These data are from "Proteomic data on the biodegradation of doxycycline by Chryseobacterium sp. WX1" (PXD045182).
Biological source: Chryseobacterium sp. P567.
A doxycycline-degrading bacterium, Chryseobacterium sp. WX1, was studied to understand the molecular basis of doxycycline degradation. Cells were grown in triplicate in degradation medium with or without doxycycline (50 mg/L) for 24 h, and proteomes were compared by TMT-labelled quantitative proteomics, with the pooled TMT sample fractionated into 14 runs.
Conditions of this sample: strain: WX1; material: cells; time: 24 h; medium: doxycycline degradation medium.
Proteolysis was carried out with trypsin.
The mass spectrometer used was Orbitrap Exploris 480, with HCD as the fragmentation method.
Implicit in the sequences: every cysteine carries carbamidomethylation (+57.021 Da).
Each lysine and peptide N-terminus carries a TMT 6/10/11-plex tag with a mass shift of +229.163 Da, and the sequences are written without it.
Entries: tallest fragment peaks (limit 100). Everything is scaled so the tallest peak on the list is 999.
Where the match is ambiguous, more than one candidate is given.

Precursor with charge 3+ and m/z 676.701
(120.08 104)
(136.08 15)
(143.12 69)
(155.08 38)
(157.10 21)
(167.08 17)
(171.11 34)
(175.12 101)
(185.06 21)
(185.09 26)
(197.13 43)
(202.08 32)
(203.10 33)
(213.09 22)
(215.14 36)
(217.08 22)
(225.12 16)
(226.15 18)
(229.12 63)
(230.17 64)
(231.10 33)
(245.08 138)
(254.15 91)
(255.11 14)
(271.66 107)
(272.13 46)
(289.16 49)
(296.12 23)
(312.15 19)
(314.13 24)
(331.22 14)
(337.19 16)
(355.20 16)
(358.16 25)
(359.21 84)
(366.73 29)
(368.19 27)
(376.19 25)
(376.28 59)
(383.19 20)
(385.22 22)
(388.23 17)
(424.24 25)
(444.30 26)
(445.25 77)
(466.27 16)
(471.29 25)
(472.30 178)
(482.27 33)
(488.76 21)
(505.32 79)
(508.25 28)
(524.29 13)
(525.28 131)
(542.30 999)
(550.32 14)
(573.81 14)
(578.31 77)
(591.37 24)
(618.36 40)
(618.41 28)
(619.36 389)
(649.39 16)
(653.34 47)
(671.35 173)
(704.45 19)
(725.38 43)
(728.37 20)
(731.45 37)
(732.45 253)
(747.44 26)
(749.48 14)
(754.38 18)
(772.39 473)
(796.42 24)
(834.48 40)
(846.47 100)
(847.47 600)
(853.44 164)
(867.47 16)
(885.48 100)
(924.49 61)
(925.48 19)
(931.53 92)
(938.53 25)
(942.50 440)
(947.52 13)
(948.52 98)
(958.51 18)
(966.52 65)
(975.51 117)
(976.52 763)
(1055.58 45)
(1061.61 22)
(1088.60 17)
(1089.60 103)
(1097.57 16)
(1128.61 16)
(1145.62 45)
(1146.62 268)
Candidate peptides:
  NSFFAGLMPSEIEK (prob. 0.90)
Mods: only the fixed ones
Theoretical neutral mass: 2027.0803 Da
Matched intensity: 11%
Cleavages seen: 11 of 13
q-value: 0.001
Neutral mass: 2027.081 Da
Ions assigned: F immonium (120.08), cleaved tag (230.17), y1 (376.28), y6(2+) (466.27), y2 (505.32), a3 (550.32), b3 (578.31), y3 (618.41), b4 (725.38), y4 (747.44), b5 (796.42), y5 (834.48), b6 (853.44), y6 (931.53), a7 (938.53), b7 (966.52), b8 (1097.57)